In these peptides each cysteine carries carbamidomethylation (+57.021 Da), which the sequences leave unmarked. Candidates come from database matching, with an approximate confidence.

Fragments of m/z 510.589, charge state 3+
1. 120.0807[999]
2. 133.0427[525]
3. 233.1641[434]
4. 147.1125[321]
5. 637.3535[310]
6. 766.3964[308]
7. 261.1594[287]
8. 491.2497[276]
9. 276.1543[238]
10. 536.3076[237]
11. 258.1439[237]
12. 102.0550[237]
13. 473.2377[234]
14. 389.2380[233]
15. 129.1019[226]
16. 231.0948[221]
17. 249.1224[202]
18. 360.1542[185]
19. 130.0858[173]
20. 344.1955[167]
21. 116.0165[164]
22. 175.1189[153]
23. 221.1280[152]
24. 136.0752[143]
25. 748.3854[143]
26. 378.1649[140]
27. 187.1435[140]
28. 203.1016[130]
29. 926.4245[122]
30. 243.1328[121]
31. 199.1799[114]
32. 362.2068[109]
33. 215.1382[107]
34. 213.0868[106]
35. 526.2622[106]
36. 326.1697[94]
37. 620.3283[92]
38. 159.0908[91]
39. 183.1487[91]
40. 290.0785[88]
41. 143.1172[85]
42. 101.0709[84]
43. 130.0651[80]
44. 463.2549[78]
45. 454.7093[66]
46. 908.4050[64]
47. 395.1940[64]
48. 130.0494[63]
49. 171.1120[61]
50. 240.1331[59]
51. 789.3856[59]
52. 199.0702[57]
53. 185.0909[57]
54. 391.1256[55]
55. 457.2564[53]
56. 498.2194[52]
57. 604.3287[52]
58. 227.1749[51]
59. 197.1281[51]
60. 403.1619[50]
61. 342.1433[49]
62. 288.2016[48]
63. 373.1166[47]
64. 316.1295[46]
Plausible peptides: {"IFTELCETFLEK": "99%"}
PTMs: only the fixed ones
Chemical formula: C70H108N14O22S
Cleavages seen: 10 of 11
Precursor neutral mass: 1528.745 Da
Peaks accounted for: 147.1125 [y(1)+], 276.1543 [y(2)+], 389.2380 [y(3)+], 536.3076 [y(4)+], 637.3535 [y(5)+], 766.3964 [y(6)+], 926.4245 [y(7)+], 261.1594 [b(2)+], 362.2068 [b(3)+], 491.2497 [b(4)+], 604.3287 [b(5)+], 129.1019 [y(1)-H2O+], 130.0858 [y(1)-NH3+], 258.1439 [y(2)-H2O+], 620.3283 [y(5)-NH3+], 748.3854 [y(6)-H2O+], 454.7093 [y(7)-H2O++], 344.1955 [b(3)-H2O+], 473.2377 [b(4)-H2O+], 233.1641 [a(2)+], 463.2549 [a(4)+], 203.1016 [internal TE-CO], 213.0868 [internal TE-H2O], 215.1382 [internal EL-CO], 221.1280 [internal FT-CO], 231.0948 [internal TE], 243.1328 [internal EL], 249.1224 [internal FT], 290.0785 [internal CE], 360.1542 [internal FTE-H2O], 373.1166 [internal CET-H2O], 378.1649 [internal FTE], 391.1256 [internal CET], 403.1619 [internal ELC], 102.0550 [imm E], 120.0807 [imm F], 133.0427 [imm C(cam)]

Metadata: The specimen is from Homo sapiens. Experimental condition: material: colorectal tissue, microdissected cells (FFPE); clinical group: adenoma. The digesting enzyme was trypsin. Dissociation method: HCD.